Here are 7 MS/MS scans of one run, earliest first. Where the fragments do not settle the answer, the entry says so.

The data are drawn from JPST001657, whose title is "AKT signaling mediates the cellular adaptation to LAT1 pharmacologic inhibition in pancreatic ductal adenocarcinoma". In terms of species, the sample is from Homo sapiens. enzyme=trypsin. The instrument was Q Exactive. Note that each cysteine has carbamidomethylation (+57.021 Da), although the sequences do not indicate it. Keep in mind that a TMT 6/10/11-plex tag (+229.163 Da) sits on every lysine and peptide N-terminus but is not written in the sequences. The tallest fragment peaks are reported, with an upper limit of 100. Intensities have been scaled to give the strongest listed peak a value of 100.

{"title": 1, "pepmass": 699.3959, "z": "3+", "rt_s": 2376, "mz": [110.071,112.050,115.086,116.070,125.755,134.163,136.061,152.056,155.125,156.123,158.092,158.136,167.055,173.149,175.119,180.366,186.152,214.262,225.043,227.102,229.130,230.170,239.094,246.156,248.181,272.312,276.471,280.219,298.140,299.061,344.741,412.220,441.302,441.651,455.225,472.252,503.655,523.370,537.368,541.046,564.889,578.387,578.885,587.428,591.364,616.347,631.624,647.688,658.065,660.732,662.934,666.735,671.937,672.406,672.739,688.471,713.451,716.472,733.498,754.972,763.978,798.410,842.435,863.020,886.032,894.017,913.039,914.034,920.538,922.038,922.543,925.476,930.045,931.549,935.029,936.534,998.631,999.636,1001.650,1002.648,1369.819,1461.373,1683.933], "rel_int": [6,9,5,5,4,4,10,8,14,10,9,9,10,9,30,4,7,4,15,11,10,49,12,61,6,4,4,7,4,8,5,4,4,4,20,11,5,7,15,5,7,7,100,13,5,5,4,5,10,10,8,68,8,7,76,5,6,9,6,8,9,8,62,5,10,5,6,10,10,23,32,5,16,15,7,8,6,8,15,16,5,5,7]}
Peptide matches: {"KEKT(ph)PATTPEAR": 0.99}
Theoretical neutral mass: 2095.1647 Da
From protein: THO complex subunit 2 (THOC2, Q8NI27)
Protein's organism: Homo sapiens
Matched peaks:
158.092,y1-NH3
175.119,y1
227.102,int. PE
229.130,y2-NH3
230.170,cleaved tag
246.156,y2
298.140,int. PEA
455.225,y4-NH3
472.252,y4
537.368,b3(2+)
578.885,b4-H3PO4(2+)
587.428,b1
662.934,b6-H3PO4(2+)
666.735,p-H3PO4(3+)
688.471,a2
713.451,b7-H3PO4(2+)
716.472,b2
763.978,b8-H3PO4(2+)
842.435,y8
925.476,y9-H3PO4

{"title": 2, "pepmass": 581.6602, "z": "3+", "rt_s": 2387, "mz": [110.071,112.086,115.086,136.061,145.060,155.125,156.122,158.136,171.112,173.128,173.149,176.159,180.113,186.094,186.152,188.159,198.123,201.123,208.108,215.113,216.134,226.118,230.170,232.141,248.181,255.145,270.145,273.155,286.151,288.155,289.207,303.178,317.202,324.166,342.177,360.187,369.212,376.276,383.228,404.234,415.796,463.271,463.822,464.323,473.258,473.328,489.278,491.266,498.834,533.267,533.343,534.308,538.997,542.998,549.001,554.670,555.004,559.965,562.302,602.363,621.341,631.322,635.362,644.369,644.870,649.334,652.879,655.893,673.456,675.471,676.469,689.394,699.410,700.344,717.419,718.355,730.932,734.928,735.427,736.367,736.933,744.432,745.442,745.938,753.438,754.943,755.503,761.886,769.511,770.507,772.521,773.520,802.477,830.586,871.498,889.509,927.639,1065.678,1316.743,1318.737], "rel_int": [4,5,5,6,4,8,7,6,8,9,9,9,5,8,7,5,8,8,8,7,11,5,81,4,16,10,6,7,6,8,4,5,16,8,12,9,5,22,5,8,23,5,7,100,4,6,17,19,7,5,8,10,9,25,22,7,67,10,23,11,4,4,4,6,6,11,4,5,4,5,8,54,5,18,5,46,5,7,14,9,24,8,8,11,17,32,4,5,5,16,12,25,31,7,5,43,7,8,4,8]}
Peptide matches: {"SSSASS(ph)PPKK": 0.99}
Theoretical neutral mass: 1741.9584 Da
From protein: Methyl-CpG-binding protein 2 (MECP2, P51608)
Protein's organism: Homo sapiens
Matched peaks:
230.170,cleaved tag
289.207,a1
317.202,b1
376.276,y1
404.234,b2
415.796,y3(2+)
463.271,a3
464.323,y4(2+)
473.258,b3-H2O
491.266,b3
498.834,y5-H3PO4(2+)
534.308,a4
549.001,p-H3PO4(3+)
562.302,b4
621.341,a5
631.322,b5-H2O
635.362,b9-H3PO4(2+)
649.334,b5
718.355,b6-H3PO4
830.586,y3
927.639,y4

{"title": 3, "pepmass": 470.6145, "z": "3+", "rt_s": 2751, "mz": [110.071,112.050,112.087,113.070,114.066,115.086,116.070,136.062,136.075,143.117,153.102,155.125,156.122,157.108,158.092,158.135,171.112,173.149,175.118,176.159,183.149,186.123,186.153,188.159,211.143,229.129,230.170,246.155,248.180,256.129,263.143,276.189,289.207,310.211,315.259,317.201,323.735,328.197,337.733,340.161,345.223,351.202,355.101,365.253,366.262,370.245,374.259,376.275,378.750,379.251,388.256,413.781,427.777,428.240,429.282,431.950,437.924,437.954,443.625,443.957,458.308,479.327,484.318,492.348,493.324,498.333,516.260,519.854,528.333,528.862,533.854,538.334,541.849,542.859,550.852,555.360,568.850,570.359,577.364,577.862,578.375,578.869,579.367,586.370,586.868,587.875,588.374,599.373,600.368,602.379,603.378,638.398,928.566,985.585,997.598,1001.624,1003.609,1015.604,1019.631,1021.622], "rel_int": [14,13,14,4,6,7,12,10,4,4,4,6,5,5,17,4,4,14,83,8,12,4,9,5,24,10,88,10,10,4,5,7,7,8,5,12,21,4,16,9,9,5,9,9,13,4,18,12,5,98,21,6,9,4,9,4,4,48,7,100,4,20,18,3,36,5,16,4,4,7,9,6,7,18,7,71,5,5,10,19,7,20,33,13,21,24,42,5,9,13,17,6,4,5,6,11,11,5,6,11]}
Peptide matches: {"SKT(ph)PLVAR": 0.99}
Theoretical neutral mass: 1408.8209 Da
From protein: Protein ITPRID2 (ITPRID2, P28290)
Protein's organism: Homo sapiens
Matched peaks:
112.087,R-NH3 immonium
157.108,y1-H2O
158.092,y1-NH3
175.118,y1
229.129,y2-NH3
230.170,cleaved tag
246.155,y2
289.207,a1
310.211,int. PLV
317.201,b1
328.197,y3-NH3
337.733,b2(2+)
345.223,y3
379.251,b3-H3PO4(2+)
427.777,b4-H3PO4(2+)
428.240,b3(2+)
437.954,p-H3PO4(3+)
458.308,y4
484.318,b5-H3PO4(2+)
498.333,y7-H3PO4(2+)
533.854,b6-H3PO4(2+)
538.334,y5-NH3
555.360,y5
638.398,y6-H3PO4

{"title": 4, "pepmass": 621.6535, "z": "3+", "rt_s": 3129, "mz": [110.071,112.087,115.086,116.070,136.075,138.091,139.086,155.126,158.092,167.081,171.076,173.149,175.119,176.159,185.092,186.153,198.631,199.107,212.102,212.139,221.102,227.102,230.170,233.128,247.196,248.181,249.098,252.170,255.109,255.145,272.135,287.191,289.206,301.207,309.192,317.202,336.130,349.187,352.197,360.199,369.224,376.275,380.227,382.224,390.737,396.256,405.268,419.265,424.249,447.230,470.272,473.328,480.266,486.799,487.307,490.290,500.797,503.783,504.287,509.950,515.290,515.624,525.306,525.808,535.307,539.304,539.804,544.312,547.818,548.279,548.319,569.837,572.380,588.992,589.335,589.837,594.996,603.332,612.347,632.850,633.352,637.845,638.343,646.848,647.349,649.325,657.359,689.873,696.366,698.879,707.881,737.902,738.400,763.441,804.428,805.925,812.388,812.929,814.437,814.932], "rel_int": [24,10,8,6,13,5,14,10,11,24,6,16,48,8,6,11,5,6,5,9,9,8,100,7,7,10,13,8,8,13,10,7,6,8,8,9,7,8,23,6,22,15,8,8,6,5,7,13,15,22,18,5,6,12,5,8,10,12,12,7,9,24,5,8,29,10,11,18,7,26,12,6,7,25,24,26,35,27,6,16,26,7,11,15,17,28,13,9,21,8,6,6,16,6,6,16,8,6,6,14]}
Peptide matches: {"SYKYS(ph)PETPPR": 0.99}
Theoretical neutral mass: 1861.9381 Da
Matched peaks:
112.087,R-NH3 immonium
136.075,Y immonium
158.092,y1-NH3
175.119,y1
230.170,cleaved tag
255.145,y2-NH3
289.206,a1
317.202,b1
352.197,y3-NH3
369.224,y3
419.265,b3(2+)
470.272,y4
480.266,b2
500.797,b4(2+)
535.307,b5-H3PO4(2+)
588.992,p-H3PO4(3+)
696.366,y6
698.879,b8-H3PO4(2+)

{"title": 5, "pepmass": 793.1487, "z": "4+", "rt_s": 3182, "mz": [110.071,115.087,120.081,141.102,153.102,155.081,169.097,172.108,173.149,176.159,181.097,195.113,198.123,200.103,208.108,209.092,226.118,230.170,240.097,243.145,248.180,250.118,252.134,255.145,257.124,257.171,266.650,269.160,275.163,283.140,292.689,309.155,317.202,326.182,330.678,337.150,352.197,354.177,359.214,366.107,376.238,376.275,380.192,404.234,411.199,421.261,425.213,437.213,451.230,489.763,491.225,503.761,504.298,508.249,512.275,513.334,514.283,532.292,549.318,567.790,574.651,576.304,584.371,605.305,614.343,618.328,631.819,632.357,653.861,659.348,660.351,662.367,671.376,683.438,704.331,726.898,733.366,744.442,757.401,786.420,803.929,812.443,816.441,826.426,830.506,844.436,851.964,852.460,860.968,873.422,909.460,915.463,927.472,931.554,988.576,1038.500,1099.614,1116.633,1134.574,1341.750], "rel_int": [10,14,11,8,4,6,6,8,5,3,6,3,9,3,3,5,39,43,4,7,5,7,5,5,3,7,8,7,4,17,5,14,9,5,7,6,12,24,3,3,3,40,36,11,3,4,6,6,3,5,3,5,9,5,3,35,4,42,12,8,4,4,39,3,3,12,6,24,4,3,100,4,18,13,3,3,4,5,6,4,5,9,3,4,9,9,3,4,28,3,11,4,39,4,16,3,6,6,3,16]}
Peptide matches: {"SSQQPST(ph)PQQAPPGQPQQGTFVAHK": 0.98}
Theoretical neutral mass: 3168.5759 Da
From protein: Zinc finger CCCH domain-containing protein 18 (ZC3H18, Q86VM9)
Protein's organism: Homo sapiens
Matched peaks:
110.071,H immonium
120.081,F immonium
141.102,int. AP-CO
155.081,int. PG
169.097,int. AP
172.108,int. QA-CO
195.113,int. PP
198.123,int. QP-CO
200.103,int. QA
226.118,int. QP
230.170,cleaved tag
252.134,int. PPG
257.124,int. QQ
257.171,y2(2+)
283.140,int. PGQ
292.689,y3(2+)
317.202,b1
354.177,int. QQP
366.107,int. PST(ph)
376.238,a2
376.275,y1
380.192,int. PPGQ
404.234,b2
411.199,int. GQPQ
425.213,int. PQQA
504.298,a3
508.249,int. PGQPQ
513.334,y2
514.283,b3-H2O
532.292,b3
584.371,y3
605.305,int. PPGQPQ
614.343,y9-NH3(2+)
632.357,a4
660.351,b4
662.367,y10-H2O(2+)
671.376,y10(2+)
683.438,y4
726.898,y11-NH3(2+)
757.401,b5
803.929,y13-NH3(2+)
812.443,y13(2+)
816.441,a6
826.426,b6-H2O
830.506,y5
844.436,b6
851.964,y14-H2O(2+)
852.460,y14-NH3(2+)
860.968,y14(2+)
927.472,b7-H3PO4
931.554,y6
988.576,y7
1099.614,y8-NH3
1116.633,y8
1341.750,y10

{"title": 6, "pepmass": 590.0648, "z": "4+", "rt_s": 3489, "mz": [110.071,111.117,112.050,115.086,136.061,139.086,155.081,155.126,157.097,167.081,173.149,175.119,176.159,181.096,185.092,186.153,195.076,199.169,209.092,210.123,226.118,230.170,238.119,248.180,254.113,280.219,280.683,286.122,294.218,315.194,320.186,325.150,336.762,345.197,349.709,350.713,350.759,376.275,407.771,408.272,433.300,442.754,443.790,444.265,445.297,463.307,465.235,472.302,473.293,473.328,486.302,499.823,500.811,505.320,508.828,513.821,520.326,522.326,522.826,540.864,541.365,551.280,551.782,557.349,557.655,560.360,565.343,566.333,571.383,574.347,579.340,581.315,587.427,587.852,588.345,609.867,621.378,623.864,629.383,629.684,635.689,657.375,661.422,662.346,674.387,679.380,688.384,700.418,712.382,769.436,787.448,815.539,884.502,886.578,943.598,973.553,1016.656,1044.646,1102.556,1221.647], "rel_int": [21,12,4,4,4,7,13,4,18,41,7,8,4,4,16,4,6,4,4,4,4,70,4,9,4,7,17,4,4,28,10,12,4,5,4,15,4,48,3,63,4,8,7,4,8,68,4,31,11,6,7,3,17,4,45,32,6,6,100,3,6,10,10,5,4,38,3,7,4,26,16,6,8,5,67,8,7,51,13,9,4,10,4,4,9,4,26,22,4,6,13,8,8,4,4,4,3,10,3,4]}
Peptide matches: {"KIDAGTMAEPSAS(ph)PSK": 0.99}
Theoretical neutral mass: 2356.2318 Da
From protein: Uncharacterized protein C9orf40 (C9orf40, Q8IXQ3)
Protein's organism: Homo sapiens
Matched peaks:
157.097,int. PS-CO
167.081,int. PS-H2O
185.092,int. PS
230.170,cleaved tag
280.683,y3(2+)
294.218,b1(2+)
315.194,y4-H3PO4(2+)
350.713,y5-H3PO4(2+)
350.759,b2(2+)
376.275,y1
408.272,b3(2+)
442.754,y7-H3PO4(2+)
443.790,b4(2+)
445.297,y2-H2O
463.307,y2
472.302,b5(2+)
513.821,b6-H2O(2+)
522.826,b6(2+)
560.360,y3
579.340,b7-H2O(2+)
587.427,b1
588.345,b7(2+)
623.864,b8(2+)
629.383,y4-H3PO4
679.380,b9-H2O(2+)
688.384,b9(2+)
700.418,y5-H3PO4
787.448,y6-H3PO4
815.539,b3
884.502,y7-H3PO4
886.578,b4
943.598,b5
1016.656,a6
1044.646,b6

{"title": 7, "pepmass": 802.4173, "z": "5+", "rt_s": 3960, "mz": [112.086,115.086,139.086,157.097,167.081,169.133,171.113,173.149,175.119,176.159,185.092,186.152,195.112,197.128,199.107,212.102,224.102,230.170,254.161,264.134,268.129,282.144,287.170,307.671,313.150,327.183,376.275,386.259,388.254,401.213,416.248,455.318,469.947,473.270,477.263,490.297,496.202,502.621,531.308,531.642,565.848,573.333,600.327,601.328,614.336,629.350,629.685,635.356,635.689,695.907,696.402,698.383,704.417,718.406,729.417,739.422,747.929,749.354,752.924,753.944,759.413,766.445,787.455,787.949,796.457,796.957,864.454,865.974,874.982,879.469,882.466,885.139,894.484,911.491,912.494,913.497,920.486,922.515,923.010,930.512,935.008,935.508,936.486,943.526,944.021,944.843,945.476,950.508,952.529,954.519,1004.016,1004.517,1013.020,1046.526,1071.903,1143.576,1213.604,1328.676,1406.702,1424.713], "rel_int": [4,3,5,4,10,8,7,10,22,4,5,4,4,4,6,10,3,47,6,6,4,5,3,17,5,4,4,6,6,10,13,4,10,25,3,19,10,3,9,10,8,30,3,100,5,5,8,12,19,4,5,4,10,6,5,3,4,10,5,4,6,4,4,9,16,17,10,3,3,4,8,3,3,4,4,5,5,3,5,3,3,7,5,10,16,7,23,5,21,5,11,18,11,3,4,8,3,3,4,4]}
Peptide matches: {"WGQPPSPT(ph)PVPRPPDADPNTPSPKPLEGRPER": 0.60, "WGQPPSPTPVPRPPDADPNT(ph)PSPKPLEGRPER": 0.20, "WGQPPS(ph)PTPVPRPPDADPNTPSPKPLEGRPER": 0.05, "something unlisted": 0.15}
The fragments leave the site open.
From protein: Chromodomain-helicase-DNA-binding protein 4 (CHD4, Q14839)
Protein's organism: Homo sapiens
Matched peaks under the best match:
112.086,R-NH3 immonium
157.097,int. PS-CO
167.081,int. PS-H2O
169.133,int. PV-CO
171.113,int. TP-CO
175.119,y1
185.092,int. PS
195.112,int. PP
197.128,int. PV
199.107,int. TP
212.102,int. PN
230.170,cleaved tag
254.161,int. PR
264.134,int. PPS-H2O
282.144,int. PPS
307.671,y5(2+)
313.150,int. PNT
388.254,a1
401.213,y3
416.248,b1
455.318,int. PK
469.947,y10(3+)
473.270,b2
477.263,y8(2+)
496.202,int. PPDAD
531.308,y12(3+)
531.642,y12(3+) M+1
573.333,a3
601.328,b3
614.336,y5
635.356,y15(3+)
635.689,y15(3+) M+1
695.907,y10-NH3(2+)
696.402,y10-NH3(2+) M+1
698.383,b4
704.417,y10(2+)
739.422,y11-NH3(2+)
747.929,y11(2+)
787.455,y12-H2O(2+)
787.949,y12-NH3(2+)
796.457,y12(2+)
796.957,y12(2+) M+1
864.454,b6-H2O
882.466,b6
935.508,y8-H2O
936.486,y8-NH3
943.526,y15-H2O(2+)
944.021,y15-NH3(2+)
952.529,y15(2+)
1004.016,b17-H3PO4(2+)
1004.517,b17-H3PO4(2+) M+1